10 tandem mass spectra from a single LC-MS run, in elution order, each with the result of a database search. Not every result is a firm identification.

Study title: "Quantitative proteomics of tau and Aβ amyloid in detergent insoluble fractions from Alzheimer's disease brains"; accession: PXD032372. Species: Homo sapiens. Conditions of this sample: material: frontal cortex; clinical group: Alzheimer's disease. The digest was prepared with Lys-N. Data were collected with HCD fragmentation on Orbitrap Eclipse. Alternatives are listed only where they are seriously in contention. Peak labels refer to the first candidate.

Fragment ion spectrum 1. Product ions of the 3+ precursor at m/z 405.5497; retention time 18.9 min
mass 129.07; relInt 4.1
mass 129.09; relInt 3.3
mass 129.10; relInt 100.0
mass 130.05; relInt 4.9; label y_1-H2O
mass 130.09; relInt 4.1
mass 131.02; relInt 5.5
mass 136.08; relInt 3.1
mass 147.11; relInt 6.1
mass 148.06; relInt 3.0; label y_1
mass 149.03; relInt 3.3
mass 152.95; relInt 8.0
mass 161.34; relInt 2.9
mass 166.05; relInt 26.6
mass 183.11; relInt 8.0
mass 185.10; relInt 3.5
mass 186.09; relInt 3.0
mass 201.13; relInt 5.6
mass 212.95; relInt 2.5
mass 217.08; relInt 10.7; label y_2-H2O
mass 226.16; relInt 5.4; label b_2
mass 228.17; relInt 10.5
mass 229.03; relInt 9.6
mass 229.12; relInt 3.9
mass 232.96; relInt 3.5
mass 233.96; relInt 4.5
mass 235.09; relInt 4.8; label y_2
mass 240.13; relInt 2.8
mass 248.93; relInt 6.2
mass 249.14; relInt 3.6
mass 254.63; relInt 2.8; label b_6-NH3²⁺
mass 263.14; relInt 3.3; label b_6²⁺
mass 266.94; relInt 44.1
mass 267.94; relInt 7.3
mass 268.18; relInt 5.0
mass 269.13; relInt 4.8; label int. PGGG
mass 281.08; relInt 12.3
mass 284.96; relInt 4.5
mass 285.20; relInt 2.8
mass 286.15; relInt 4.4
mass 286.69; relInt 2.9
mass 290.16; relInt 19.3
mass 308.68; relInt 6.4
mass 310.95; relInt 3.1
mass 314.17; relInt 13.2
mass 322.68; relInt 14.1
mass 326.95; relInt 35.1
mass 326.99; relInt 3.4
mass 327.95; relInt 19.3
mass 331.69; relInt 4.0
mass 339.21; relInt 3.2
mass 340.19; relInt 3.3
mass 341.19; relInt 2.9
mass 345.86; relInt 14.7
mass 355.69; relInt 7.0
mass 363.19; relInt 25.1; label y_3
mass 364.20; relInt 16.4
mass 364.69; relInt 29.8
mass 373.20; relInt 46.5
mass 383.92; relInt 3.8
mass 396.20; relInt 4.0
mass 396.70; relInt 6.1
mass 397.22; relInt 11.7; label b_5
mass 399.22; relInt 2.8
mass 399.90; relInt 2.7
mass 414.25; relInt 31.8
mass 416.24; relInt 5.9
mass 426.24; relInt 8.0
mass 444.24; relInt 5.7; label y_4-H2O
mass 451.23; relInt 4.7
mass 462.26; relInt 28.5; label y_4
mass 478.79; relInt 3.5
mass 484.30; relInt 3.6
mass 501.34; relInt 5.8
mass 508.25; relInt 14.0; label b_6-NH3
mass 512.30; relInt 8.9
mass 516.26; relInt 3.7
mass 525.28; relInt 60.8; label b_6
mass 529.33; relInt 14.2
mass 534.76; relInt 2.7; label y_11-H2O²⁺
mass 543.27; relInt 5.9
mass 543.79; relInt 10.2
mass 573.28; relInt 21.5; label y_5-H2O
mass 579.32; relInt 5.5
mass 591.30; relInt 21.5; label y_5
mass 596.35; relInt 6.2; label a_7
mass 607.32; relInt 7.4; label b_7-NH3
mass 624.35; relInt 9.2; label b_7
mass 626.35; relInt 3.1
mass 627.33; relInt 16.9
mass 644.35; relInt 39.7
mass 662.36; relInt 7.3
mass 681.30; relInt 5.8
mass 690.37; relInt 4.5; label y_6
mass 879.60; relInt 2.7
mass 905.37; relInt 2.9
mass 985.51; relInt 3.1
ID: KPGGGQVEVKSE [0.99]
Elemental formula: C51H87N15O19
Calculated monoisotopic mass: 1213.6303 Da
Measured neutral mass: 1213.627 Da

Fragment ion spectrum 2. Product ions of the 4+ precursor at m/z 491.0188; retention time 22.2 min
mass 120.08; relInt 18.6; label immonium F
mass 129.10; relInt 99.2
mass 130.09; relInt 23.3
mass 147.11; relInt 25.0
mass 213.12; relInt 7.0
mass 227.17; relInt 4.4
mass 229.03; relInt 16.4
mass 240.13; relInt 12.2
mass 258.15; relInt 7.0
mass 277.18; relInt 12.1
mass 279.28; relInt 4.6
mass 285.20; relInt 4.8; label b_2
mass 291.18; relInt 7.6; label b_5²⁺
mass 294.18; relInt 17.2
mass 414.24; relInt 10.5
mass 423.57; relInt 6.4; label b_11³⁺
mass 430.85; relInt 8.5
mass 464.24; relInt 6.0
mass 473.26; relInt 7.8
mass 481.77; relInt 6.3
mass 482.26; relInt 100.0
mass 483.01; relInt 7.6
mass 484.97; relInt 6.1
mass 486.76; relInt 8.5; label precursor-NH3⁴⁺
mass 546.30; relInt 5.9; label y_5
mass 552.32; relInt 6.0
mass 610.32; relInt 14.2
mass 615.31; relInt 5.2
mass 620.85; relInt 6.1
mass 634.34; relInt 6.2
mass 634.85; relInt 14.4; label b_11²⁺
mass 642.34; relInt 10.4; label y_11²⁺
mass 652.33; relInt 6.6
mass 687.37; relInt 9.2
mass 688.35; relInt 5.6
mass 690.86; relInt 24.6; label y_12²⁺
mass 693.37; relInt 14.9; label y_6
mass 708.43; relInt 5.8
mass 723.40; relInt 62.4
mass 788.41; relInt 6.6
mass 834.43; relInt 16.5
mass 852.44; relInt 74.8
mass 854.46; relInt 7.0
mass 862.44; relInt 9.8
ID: KRQPAPPREAHFVRTNG [0.90]
Elemental formula: C85H137N31O23
Calculated monoisotopic mass: 1960.0504 Da
Measured neutral mass: 1960.046 Da

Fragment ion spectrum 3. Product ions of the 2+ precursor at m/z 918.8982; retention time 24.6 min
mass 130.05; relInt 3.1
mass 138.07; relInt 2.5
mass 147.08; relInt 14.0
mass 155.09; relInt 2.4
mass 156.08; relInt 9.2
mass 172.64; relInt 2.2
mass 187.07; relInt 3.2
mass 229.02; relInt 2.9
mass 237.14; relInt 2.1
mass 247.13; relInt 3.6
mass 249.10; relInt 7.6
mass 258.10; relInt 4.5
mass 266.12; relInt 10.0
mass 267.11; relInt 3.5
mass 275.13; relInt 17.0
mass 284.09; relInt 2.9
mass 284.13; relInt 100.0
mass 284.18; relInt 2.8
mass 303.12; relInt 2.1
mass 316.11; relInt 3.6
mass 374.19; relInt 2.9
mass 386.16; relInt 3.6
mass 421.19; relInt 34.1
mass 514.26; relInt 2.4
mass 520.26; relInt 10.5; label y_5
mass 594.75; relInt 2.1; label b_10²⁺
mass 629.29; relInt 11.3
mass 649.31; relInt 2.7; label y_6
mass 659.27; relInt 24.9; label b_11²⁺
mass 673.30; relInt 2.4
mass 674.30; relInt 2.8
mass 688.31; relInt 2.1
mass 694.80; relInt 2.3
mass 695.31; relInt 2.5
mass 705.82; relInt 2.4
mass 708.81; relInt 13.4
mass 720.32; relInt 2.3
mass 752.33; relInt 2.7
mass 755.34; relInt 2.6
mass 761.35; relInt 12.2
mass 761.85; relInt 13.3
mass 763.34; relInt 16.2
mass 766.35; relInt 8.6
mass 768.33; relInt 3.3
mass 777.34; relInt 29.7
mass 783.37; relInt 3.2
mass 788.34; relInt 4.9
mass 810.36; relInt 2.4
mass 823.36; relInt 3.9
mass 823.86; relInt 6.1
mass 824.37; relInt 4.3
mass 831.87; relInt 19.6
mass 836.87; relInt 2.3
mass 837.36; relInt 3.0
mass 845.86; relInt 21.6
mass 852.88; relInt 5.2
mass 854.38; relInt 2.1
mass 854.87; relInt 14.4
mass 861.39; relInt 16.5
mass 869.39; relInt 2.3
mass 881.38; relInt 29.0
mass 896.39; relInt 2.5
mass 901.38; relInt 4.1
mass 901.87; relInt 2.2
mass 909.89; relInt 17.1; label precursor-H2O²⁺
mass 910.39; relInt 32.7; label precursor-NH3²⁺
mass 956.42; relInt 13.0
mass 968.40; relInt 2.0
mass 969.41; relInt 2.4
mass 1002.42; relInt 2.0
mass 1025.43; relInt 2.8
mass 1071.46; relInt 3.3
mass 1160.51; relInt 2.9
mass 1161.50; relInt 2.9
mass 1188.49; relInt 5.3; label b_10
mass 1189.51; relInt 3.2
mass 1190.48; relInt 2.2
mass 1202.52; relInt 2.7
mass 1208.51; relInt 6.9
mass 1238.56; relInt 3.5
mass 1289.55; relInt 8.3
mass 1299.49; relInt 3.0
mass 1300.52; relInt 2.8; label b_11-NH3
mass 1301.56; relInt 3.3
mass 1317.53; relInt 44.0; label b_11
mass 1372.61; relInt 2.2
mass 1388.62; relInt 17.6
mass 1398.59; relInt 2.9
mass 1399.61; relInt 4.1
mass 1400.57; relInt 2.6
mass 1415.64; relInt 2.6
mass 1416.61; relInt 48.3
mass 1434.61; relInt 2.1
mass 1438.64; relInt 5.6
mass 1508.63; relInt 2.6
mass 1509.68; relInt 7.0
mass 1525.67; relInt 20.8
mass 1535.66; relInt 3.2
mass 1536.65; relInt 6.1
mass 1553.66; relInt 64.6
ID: KSWEDNQQGDEALDTT [0.60]
Measured neutral mass: 1835.782 Da

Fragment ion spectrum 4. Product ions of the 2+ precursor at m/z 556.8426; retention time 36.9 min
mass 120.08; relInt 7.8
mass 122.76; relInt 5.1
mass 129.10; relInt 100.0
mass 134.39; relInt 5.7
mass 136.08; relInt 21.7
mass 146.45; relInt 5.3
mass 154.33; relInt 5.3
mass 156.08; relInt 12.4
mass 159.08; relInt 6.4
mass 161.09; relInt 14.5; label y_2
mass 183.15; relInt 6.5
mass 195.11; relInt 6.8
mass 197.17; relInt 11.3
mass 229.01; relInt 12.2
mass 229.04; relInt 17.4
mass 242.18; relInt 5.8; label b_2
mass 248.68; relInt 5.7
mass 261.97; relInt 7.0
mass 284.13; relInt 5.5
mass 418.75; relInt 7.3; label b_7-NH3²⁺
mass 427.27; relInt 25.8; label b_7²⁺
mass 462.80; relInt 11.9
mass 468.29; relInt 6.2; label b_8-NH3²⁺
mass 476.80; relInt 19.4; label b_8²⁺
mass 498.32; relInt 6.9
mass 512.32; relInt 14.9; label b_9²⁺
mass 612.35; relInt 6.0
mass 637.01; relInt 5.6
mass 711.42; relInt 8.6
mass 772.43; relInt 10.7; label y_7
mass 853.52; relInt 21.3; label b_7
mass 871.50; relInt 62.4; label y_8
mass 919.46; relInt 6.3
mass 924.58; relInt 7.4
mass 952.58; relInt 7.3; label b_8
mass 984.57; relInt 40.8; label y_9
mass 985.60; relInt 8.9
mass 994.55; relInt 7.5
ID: KIVNRLEVAA [0.99]
Elemental formula: C49H89N15O14
Calculated monoisotopic mass: 1111.6713 Da
Measured neutral mass: 1111.671 Da

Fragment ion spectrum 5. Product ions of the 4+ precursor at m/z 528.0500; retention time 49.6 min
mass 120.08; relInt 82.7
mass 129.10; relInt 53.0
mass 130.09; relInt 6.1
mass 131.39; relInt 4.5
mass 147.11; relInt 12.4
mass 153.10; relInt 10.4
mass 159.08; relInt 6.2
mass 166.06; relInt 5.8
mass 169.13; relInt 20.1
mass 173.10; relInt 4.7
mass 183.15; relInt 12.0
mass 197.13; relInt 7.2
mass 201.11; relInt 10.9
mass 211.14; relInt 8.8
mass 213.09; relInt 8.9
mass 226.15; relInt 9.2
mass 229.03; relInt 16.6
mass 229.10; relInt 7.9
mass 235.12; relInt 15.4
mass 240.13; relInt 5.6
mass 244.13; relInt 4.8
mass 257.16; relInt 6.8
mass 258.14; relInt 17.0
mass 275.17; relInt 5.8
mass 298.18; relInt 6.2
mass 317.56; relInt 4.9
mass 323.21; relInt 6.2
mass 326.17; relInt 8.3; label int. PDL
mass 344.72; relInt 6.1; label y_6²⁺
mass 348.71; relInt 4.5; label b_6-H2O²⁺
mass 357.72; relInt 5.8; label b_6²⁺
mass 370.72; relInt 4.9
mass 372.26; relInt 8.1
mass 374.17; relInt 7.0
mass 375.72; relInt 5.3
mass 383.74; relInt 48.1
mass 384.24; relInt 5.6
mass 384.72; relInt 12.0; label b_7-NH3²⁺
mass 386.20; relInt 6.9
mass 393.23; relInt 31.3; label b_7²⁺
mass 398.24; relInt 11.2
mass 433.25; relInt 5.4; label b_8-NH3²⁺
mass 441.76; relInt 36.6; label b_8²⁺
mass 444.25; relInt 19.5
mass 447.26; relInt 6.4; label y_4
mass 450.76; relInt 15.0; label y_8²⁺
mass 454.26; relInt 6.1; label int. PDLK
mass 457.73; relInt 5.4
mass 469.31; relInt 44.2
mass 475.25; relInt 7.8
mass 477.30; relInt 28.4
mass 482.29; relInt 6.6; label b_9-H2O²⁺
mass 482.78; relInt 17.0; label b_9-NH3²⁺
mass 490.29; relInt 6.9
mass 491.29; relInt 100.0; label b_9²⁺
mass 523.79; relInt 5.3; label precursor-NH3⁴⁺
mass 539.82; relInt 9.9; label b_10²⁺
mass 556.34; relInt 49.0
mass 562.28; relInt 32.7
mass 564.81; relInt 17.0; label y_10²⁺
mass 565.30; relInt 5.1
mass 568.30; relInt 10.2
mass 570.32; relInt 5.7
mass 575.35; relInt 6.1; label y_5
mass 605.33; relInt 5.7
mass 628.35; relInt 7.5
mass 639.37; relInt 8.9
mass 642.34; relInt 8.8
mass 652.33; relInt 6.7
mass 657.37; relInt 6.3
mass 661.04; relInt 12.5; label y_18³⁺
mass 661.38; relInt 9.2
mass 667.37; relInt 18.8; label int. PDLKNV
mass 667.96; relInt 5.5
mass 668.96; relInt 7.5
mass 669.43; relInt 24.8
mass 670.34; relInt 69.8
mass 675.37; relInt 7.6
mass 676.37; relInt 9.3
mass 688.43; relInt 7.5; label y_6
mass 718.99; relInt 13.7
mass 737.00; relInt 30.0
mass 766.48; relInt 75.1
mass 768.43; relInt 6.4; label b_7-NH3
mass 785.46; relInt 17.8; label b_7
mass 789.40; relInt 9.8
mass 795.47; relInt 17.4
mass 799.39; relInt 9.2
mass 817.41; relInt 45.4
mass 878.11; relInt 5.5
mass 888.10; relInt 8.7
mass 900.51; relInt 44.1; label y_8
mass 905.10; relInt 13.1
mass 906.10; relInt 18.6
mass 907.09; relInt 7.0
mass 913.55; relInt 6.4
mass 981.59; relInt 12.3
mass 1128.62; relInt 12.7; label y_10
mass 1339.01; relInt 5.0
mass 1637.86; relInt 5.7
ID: KSRLQTAPVPMPDLKNVKS [0.99]
Elemental formula: C92H161N27O27S
Calculated monoisotopic mass: 2108.1776 Da
Measured neutral mass: 2108.171 Da
Further peaks fit a co-eluting peptide: KESVPEFPLSPPKK, charge 3, m/z 528.30; its peaks: 147.11 (y_1), 258.14 (b_2), 372.26 (y_3), 444.25 (b_4), 469.31 (y_4), 556.34 (y_5), 669.43 (y_6), 670.34 (b_6), 766.48 (y_7), 817.41 (b_7), 913.55 (y_8)

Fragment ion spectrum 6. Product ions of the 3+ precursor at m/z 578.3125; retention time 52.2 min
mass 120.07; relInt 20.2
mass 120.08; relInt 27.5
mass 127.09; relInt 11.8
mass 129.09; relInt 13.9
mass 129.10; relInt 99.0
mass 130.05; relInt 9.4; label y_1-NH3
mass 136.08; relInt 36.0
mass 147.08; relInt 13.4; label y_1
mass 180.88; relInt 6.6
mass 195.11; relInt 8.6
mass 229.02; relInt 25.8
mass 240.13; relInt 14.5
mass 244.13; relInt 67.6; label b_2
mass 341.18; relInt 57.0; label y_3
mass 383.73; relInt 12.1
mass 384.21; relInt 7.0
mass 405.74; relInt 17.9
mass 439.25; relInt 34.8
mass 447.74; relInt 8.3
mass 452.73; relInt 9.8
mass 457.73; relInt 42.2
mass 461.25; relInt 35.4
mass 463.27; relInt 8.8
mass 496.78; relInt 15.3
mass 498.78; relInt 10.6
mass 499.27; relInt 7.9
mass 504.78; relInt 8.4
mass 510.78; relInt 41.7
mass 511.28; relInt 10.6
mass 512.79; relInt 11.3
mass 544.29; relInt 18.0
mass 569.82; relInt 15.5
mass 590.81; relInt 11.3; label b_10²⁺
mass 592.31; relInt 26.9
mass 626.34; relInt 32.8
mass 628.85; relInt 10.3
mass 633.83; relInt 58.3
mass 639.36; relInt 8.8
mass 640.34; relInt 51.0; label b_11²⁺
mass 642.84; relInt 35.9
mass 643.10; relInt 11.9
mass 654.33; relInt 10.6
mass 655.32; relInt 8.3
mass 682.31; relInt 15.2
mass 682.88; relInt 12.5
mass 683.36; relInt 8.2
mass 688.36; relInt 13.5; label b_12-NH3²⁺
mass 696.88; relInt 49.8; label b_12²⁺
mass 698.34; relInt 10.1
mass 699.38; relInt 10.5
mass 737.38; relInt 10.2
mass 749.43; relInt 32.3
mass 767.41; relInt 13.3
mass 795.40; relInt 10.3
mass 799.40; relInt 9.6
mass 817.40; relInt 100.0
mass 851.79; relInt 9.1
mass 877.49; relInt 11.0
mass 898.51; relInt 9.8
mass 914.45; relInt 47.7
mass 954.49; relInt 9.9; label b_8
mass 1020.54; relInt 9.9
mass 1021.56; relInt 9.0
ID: KDQELSPREPVLPPQ [0.90]
Elemental formula: C76H125N21O25
Calculated monoisotopic mass: 1731.9155 Da
Measured neutral mass: 1731.916 Da
Further peaks fit a co-eluting peptide: KELLQHQFL, charge 2, m/z 578.33; its peaks: 544.29 (y_4), 749.43 (b_6), 877.49 (b_7), 898.51 (y_7)

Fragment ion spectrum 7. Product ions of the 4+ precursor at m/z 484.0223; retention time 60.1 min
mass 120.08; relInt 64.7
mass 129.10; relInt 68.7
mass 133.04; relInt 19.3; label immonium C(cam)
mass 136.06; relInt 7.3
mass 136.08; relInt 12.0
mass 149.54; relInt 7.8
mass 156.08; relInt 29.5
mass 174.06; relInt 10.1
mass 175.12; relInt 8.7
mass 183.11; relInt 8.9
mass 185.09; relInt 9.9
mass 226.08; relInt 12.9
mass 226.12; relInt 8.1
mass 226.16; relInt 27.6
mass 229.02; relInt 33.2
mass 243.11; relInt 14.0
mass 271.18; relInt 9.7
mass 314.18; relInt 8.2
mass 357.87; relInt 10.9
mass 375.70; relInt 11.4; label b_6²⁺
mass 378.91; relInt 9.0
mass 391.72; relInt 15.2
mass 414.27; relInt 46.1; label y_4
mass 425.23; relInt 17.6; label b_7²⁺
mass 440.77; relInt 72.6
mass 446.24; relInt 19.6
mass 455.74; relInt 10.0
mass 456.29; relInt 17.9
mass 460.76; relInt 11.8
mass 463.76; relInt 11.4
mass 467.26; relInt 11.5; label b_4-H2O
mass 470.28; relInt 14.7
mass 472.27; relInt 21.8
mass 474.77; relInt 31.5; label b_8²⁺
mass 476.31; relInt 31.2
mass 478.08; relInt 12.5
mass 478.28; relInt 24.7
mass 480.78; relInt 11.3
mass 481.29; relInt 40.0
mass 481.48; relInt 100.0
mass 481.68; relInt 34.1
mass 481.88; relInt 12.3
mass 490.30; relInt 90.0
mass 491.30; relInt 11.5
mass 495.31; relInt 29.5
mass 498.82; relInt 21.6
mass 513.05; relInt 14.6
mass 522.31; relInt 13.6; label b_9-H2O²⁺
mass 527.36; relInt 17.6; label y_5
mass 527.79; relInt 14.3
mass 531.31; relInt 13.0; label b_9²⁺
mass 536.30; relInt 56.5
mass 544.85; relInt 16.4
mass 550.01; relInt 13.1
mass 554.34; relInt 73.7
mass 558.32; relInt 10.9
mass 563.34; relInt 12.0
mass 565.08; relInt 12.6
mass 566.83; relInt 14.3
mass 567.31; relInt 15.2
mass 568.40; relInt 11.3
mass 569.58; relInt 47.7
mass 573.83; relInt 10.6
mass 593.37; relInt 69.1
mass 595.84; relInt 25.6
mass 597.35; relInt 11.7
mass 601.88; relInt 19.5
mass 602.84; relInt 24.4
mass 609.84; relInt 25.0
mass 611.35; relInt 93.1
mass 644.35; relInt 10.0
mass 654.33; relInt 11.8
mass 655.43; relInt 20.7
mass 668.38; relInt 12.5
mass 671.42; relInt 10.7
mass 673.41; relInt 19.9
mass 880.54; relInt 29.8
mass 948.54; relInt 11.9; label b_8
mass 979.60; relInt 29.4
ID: KIQDHQVVINC(+57.02)AIPKGL [0.90]
Elemental formula: C85H145N25O24S
Calculated monoisotopic mass: 1932.0615 Da
Measured neutral mass: 1932.060 Da

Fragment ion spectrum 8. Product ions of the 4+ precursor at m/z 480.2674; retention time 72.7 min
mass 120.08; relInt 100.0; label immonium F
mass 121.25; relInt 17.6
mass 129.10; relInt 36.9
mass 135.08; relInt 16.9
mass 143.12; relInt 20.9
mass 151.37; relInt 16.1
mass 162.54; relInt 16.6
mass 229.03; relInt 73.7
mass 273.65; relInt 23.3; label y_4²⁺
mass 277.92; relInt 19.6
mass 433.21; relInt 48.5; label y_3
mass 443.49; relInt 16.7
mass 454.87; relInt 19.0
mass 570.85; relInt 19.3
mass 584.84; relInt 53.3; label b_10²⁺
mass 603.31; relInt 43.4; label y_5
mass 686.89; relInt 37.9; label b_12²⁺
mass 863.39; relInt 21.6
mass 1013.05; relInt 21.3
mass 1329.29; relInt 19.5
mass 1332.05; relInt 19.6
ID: KRELDRLLSGFGLERE [0.90]
Elemental formula: C83H140N26O26
Calculated monoisotopic mass: 1917.0432 Da
Measured neutral mass: 1917.040 Da

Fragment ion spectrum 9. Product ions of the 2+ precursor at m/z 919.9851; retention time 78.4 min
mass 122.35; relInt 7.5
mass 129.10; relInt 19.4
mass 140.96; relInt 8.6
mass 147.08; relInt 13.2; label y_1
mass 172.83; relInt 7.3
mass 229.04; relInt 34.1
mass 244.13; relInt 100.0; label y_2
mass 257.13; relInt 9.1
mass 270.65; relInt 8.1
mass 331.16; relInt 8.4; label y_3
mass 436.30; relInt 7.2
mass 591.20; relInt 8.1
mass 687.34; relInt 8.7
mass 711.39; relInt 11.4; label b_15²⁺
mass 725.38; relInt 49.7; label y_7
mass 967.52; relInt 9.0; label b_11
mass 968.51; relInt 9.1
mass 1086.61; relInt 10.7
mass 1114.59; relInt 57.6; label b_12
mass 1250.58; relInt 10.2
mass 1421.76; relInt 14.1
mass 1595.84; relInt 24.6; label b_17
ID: KPTTPTGLGGGFPPLSSPQ [0.90]
Elemental formula: C83H131N21O26
Calculated monoisotopic mass: 1837.9574 Da
Measured neutral mass: 1837.956 Da

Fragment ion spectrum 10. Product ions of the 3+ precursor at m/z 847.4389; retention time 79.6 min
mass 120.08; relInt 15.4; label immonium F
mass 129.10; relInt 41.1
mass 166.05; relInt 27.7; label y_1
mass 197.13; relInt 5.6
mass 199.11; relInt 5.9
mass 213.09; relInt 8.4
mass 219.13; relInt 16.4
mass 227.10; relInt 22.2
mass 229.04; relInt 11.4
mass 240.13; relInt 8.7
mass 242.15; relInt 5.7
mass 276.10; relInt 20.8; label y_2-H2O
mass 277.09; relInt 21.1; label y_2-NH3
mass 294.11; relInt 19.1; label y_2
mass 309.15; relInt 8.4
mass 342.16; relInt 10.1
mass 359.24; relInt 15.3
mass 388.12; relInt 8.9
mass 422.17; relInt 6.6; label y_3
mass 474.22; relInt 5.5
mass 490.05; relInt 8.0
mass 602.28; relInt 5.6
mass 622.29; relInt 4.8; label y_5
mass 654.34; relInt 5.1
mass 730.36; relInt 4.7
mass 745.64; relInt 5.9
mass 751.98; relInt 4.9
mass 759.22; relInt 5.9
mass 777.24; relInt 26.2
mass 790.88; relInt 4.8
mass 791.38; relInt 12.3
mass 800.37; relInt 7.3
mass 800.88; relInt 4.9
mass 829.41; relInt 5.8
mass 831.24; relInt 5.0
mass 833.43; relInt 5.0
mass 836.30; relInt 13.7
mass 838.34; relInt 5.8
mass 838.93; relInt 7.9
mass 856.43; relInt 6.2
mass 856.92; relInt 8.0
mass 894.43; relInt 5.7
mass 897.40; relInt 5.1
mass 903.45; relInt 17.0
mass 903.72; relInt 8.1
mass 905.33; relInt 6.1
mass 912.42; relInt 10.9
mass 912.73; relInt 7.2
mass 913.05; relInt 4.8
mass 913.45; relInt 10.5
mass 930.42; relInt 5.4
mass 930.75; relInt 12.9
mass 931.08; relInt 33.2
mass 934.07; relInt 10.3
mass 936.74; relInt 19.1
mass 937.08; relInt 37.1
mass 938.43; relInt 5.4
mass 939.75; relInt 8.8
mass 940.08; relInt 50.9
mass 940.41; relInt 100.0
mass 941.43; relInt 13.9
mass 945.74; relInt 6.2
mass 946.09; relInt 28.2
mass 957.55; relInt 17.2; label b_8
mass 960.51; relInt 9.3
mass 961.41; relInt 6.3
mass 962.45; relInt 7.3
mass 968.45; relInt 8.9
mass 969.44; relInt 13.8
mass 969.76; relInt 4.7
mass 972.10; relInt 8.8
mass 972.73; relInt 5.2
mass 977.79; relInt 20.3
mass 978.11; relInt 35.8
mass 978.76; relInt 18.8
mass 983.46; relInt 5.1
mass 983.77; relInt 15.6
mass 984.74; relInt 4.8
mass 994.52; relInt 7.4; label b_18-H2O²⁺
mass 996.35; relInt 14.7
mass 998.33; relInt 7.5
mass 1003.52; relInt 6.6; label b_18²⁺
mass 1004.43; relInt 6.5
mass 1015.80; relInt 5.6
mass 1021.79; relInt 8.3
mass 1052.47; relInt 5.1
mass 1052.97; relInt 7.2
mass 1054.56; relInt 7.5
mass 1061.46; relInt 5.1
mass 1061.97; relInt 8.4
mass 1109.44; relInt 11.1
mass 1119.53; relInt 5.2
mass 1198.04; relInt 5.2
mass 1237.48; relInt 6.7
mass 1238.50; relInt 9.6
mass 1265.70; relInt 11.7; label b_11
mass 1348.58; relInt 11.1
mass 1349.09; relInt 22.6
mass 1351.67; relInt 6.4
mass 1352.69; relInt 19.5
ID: KVKPVFEEPPNPTNVEISLQQM(+15.99) [0.90]
Elemental formula: C113H182N28O36S
Calculated monoisotopic mass: 2539.2992 Da
Measured neutral mass: 2539.295 Da